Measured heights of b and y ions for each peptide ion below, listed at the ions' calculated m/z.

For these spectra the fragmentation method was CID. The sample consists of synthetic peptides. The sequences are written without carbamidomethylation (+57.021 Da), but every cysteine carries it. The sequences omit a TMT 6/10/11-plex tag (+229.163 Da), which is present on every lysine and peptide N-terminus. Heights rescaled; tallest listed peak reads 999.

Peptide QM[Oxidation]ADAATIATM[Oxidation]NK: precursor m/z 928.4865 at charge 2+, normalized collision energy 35
358.229 182 b1
376.276 182 y1
490.319 182 y2
505.264 91 b2
637.354 182 y3
691.328 999 b4
738.402 272 y4
762.365 182 b5
809.439 545 y5
833.402 272 b6
1023.571 272 y7
1047.534 182 b8
1094.608 182 y8
1118.571 182 b9
1165.645 818 y9
1280.672 91 y10
1498.744 91 y12

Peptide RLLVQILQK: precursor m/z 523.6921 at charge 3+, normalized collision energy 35
193.639 30 b1++
250.181 20 b2++
252.671 20 y2++
306.723 30 b3++
309.213 40 y3++
356.258 70 b4++
376.276 430 y1
386.271 10 b1
420.287 999 b5++
476.829 619 b6++
504.334 749 y2
533.371 430 b7++
597.400 340 b8++
612.439 30 b3
617.418 509 y3
711.508 60 b4
730.502 170 y4
839.566 140 b5
858.561 30 y5
952.651 90 b6
1065.735 40 b7

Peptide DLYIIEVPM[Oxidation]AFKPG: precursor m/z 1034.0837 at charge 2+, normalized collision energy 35
345.197 182 b1
458.281 61 b2
530.350 61 y3
621.345 242 b3
677.418 61 y4
734.429 363 b4
748.456 61 y5
847.513 363 b5
948.041 999 b12++
976.555 666 b6
992.544 666 y7
996.568 91 b13++
1075.624 969 b7
1091.612 151 y8
1220.655 182 y9
1333.739 151 y10
1446.823 91 y11
1537.817 30 b11
1609.886 61 y12
1722.970 151 y13

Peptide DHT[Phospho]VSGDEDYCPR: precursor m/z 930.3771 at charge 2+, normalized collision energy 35
272.172 20 y2
345.197 320 b1
432.202 60 y3
482.256 110 b2
506.195 100 y8++
595.266 999 y4
663.270 40 b3
710.293 150 y5
758.282 30 y12++
762.339 50 b4
794.795 40 b11++
839.335 639 y6
843.321 40 b12++
849.371 60 b5
906.392 80 b6
954.362 50 y7
1011.384 230 y8
1021.419 230 b7
1098.416 729 y9
1150.462 80 b8
1197.484 619 y10
1265.488 280 b9
1378.498 20 y11
1428.552 30 b10
1515.557 130 y12
1588.582 20 b11
1685.635 50 b12